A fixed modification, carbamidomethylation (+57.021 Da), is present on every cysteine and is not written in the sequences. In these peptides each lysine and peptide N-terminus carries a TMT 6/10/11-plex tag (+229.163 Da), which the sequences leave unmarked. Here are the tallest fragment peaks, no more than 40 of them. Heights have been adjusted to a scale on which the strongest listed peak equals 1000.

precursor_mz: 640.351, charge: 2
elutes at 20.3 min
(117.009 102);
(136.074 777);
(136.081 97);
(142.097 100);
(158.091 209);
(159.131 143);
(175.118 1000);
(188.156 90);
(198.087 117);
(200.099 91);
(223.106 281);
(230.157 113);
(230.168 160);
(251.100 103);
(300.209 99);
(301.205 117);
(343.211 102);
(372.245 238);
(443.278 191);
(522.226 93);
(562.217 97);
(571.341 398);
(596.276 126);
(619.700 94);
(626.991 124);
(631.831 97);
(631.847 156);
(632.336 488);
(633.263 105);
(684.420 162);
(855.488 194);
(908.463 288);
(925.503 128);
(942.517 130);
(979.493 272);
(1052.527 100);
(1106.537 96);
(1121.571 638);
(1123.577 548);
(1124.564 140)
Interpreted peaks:
175.118	y1
596.276	y5
908.463	y8
979.493	y9
301.205	b1
372.245	b2
443.278	b3
571.341	b4
684.420	b5
855.488	b7
942.517	b8
158.091	y1-NH3
522.226	y4-NH3
925.503	b8-NH3
631.831	precursor-NH3 2+
223.106	int(SY-CO)
251.100	int(SY)
136.074	imm Y
230.168	intact tag
Leading candidate: AAAQIGNSYR, probability 0.99
Elemental formula: C52[13C]4H91N16[15N]O17
Calculated mass: 1278.6883 Da
Intensity explained: 58%
Bond coverage: 8 of 9
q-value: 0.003
Protein: glycine--tRNA ligase (HaLaN_21449, A0A699ZZB0)
Residues: 282-291
Measured neutral mass: 1278.687 Da
Termini: one end was not made by the enzyme
Order taken from the database: G6-N7

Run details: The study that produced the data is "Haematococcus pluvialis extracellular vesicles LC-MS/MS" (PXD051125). Recorded for this sample: organism: Haematococcus pluvialis; material: extracellular vesicles from culture medium; treatment: high light (350 µmol/m2/s) and sodium acetate (45 mM) stress; extract: exosome protein extraction kit, tryptic peptides; method: TMT labelling, HPLC fractionation, LC-MS/MS. Proteins were subjected to digestion with trypsin.